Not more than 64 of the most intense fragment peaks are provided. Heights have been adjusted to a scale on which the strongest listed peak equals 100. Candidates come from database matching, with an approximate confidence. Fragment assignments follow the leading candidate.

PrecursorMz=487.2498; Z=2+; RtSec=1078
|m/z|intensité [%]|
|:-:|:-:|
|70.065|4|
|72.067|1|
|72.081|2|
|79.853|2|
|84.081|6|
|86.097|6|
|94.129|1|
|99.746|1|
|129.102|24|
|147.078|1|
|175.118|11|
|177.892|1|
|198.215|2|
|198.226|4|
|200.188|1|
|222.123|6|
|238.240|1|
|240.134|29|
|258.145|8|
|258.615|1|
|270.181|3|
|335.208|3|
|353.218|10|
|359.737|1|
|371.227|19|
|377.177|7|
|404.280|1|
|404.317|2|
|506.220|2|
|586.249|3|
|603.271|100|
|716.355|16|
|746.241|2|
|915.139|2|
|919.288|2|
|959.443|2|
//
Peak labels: 175.12 [y1], 377.18 [y3], 506.22 [y4], 603.27 [y5], 716.36 [y6], 258.15 [b2], 371.23 [b3], 586.25 [y5-17], 240.13 [b2-18], 353.22 [b3-18], 70.07 [Imm-P], 84.08 [Imm-K-17], 86.10 [Imm-L/I]
Proposed sequence: EKIPESDR (prob. 0.99)
Mods: none; Formula: C40H68N12O16; Calculated monoisotopic mass: 972.4876 Da; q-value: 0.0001; Observed mass: 972.485 Da; Stretches of unproven order: E1-K2, S6-D7

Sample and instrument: Organism: Schistosoma mansoni. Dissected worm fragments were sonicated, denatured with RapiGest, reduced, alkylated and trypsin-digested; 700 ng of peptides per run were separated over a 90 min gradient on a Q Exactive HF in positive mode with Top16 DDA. Sample details: material: esophageal fragment of adult worm; time: adult, 45 days after mouse infection. Protein digestion was performed with trypsin. The instrument was Q Exactive HF.